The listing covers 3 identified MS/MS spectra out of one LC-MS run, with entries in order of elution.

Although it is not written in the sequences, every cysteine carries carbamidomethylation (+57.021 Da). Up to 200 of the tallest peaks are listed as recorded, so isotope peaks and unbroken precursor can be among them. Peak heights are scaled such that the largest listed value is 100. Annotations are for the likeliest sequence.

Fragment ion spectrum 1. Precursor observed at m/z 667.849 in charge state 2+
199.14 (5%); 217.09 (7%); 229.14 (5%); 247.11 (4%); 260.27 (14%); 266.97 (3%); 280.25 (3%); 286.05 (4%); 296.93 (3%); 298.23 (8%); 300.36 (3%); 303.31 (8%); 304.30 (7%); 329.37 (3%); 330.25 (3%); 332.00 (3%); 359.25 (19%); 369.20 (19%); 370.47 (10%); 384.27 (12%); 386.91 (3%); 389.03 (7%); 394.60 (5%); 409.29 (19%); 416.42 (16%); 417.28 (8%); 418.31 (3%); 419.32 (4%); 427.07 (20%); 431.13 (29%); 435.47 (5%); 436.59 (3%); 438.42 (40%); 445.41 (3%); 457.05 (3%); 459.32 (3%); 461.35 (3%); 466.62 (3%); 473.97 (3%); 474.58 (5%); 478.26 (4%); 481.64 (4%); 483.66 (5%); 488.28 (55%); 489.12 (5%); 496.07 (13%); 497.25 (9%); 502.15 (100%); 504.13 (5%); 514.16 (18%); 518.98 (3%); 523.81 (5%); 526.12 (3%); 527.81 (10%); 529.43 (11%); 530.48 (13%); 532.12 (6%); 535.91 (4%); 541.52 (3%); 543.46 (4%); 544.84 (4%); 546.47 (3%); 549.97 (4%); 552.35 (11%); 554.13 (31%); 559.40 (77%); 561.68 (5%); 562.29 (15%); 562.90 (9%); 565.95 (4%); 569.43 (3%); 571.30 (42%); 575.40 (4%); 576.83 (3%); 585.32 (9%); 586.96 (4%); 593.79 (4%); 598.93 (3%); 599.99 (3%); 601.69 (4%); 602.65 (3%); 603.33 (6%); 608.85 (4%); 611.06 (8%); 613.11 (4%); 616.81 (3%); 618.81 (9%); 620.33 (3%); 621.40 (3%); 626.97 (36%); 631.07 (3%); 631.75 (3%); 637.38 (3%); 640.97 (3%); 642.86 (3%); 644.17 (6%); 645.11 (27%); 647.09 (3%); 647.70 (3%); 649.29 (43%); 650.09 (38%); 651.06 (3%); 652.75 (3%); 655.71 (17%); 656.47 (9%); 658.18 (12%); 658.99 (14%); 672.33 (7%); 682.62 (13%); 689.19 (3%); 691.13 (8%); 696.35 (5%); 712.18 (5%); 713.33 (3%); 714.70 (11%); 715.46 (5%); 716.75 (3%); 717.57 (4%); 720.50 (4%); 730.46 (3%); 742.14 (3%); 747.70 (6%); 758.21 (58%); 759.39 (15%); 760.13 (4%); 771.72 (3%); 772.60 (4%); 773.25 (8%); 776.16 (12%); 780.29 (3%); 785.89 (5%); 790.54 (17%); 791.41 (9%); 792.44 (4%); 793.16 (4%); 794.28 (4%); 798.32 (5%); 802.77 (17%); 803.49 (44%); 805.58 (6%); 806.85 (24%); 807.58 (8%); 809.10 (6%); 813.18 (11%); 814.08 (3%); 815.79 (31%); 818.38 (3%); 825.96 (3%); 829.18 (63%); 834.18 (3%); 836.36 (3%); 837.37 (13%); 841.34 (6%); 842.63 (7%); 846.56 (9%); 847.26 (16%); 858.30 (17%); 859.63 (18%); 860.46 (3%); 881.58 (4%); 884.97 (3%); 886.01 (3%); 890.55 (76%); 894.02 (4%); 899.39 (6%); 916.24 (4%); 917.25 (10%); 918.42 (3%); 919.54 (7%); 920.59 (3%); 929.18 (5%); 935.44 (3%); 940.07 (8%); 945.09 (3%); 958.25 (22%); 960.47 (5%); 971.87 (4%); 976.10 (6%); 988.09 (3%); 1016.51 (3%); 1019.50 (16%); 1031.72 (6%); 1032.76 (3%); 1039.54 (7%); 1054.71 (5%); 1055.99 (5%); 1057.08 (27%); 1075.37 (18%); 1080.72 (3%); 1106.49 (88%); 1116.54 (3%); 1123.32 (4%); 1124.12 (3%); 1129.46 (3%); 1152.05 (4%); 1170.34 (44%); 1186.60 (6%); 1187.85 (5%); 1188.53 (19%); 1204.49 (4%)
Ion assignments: 1106.49 y10, 559.40 y5, 890.55 y8, 488.28 y4, 803.49 y7, 554.13 y10 2+, 427.07 b4-H2O, 1188.53 b11, 359.25 y3, 514.16 b5-H2O, 1075.37 b10, 847.26 b8, 1019.50 y9, 260.27 y2, 658.99 prec-H2O 2+, 532.12 b5, 489.12 y4 isotope, 229.14 b2
Leading candidate: EVSESMLAEVLK (confidence 99%)
Calculated monoisotopic mass: 1333.6799 Da; Share of listed intensity explained: 25%

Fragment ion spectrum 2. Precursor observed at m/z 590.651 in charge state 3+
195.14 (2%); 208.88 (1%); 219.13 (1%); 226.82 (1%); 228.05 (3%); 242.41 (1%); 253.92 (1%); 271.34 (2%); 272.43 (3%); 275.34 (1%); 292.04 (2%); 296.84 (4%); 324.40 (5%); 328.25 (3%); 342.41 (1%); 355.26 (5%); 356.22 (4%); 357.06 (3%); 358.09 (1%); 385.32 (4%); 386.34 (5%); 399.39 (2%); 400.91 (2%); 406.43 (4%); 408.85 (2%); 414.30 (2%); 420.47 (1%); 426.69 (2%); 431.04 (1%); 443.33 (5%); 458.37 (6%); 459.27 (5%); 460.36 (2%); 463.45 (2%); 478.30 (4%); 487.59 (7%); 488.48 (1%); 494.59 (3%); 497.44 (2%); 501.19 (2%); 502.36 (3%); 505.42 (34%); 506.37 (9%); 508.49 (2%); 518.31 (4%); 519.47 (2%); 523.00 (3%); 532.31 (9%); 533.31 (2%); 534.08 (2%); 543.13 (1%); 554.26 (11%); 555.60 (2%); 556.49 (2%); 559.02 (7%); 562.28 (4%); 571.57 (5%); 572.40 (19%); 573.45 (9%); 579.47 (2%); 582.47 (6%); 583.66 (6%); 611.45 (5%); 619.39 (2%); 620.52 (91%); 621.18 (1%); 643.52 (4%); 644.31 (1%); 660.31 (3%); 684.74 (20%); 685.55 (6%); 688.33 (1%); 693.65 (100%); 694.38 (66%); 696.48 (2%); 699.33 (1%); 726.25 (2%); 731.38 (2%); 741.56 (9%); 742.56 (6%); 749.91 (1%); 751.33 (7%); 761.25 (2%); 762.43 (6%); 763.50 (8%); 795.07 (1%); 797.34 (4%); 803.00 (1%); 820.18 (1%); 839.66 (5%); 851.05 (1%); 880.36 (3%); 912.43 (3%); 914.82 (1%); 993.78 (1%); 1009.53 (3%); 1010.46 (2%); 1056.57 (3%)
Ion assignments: 693.65 y13 2+, 694.38 b14 2+, 505.42 y9 2+, 684.74 y13-H2O 2+ or y13-NH3 2+, 572.40 b6-NH3, 532.31 b5, 573.45 b6-NH3 isotope, 385.32 b4, 912.43 y8, 1009.53 y9, 660.31 b7, 533.31 b5 isotope, 1010.46 y9 isotope
Leading candidate: ASLIFGATPPGDFLAHR (confidence 90%)
Calculated monoisotopic mass: 1768.9261 Da; Share of listed intensity explained: 44%

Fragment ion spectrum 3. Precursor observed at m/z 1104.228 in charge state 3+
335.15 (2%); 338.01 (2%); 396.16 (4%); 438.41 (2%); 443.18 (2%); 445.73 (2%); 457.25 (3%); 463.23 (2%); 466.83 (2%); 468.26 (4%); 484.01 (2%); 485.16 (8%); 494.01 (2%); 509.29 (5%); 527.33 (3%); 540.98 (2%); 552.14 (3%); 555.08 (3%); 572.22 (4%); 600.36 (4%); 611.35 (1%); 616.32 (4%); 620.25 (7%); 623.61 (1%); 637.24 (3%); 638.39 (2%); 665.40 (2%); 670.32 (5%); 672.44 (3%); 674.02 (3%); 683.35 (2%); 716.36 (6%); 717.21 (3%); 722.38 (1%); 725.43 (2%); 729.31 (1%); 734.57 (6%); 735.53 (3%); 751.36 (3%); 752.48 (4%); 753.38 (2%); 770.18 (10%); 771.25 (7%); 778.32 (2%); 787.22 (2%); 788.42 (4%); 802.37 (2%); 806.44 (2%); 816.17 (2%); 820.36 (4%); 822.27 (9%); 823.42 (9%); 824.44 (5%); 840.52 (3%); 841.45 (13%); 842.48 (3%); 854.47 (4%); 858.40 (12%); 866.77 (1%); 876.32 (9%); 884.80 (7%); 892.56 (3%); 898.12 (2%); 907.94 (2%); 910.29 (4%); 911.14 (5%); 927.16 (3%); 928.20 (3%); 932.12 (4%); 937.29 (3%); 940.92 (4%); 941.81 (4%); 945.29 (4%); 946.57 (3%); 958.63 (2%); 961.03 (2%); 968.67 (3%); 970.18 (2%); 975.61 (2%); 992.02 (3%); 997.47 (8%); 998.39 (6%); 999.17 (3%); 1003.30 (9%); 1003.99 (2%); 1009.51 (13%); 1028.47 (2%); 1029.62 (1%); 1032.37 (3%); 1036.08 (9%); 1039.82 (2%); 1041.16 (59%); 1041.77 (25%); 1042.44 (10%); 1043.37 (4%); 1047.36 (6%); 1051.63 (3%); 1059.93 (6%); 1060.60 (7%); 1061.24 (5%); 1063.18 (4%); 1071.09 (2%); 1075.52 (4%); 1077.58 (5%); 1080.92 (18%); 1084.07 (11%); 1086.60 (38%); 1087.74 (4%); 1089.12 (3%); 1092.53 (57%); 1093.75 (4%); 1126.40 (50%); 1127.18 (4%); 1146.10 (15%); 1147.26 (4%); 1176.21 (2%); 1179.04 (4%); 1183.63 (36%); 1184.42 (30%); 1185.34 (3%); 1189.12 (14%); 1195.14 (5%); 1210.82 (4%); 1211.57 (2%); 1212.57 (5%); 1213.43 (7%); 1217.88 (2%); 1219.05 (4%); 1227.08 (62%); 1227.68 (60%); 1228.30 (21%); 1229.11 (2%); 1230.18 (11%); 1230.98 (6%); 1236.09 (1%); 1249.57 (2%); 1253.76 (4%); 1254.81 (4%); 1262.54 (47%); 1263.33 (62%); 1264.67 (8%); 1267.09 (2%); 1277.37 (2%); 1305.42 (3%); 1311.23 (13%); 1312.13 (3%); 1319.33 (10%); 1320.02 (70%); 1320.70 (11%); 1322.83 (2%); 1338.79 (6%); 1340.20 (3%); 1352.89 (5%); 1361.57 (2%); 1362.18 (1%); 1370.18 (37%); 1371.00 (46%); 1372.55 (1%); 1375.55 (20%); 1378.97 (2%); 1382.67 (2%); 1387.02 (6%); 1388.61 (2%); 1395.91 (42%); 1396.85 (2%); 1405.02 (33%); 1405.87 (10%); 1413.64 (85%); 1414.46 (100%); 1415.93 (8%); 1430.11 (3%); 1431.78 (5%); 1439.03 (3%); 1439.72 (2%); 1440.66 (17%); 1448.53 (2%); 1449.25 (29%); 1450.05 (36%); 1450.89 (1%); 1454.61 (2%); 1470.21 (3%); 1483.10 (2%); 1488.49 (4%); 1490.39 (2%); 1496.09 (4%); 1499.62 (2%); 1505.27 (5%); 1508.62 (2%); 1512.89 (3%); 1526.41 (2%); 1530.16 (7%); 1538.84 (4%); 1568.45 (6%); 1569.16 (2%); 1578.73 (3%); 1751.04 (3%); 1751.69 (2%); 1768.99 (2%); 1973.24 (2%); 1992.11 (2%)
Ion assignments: 1413.64 y27 2+, 1320.02 y25 2+, 1227.08 y23 2+, 1041.16 y19 2+, 1126.40 y21 2+, 1262.54 y24 2+, 1370.18 y26 2+, 1183.63 y22 2+, 1449.25 y28 2+, 1440.66 y28-H2O 2+ or y28-NH3 2+, 841.45 b9-NH3, 1009.51 y29 3+, 858.40 b9, 1320.70 y12-H2O, 770.18 y14 2+ or b8-NH3, 1003.30 y29-H2O 3+, 997.47 y18 2+, 1264.67 y11-NH3, 485.16 b5, 1060.60 b11, 1338.79 y12, 1212.57 b13-H2O, 854.47 y7, 396.16 b4-H2O, 572.22 b6, 1538.84 y14, 616.32 y5, 945.29 b10, 842.48 b9-NH3 isotope
Leading candidate: GLDQASTNASDGISLLQTAEGALNETHSILQR (confidence 99%)
Calculated monoisotopic mass: 3309.6437 Da; Share of listed intensity explained: 35%

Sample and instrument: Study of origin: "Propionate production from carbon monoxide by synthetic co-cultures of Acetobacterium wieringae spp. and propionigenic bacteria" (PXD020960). Species listed for the study: Acetobacterium wieringae and Anaerotignum neopropionicum DSM 3847. The study asks how a synthetic co-culture of the carboxydotrophic acetogen Acetobacterium wieringae strain JM and the propionigenic Anaerotignum neopropionicum converts carbon monoxide into propionate. Co-cultures grown on CO with acetate were sampled for proteomics at the acetogenic phase (day 4) and at later propionigenic phases (days 11 and 15); gel lanes were cut into slices and measured separately. Cell pellets lysed in SDS buffer with sonication; 60 µg protein run shortly on SDS-PAGE, lane cut into four slices, reduced, alkylated, in-gel trypsin digested, C18 cleanup; nanoLC C18 reversed phase, LTQ-Orbitrap XL positive mode, data-dependent CID MS/MS, label-free quantitation. Recorded for this sample: strain: Acetobacterium wieringae strain JM + Anaerotignum neopropionicum DSM 3847; material: cell pellet; treatment: carbon monoxide with 20 mM acetate; medium: basal medium with 1 mM formate, 0.1 g/L yeast extract, 20 mM acetate, CO/N2/CO2 (50:30:20) headspace; time: day 4; extract: SDS lysate, in-gel trypsin digest; fraction: gel slice 1. Cleaved with trypsin. Fragmentation technique: CID. Low-resolution MS/MS; allow 0.5 m/z on fragment masses.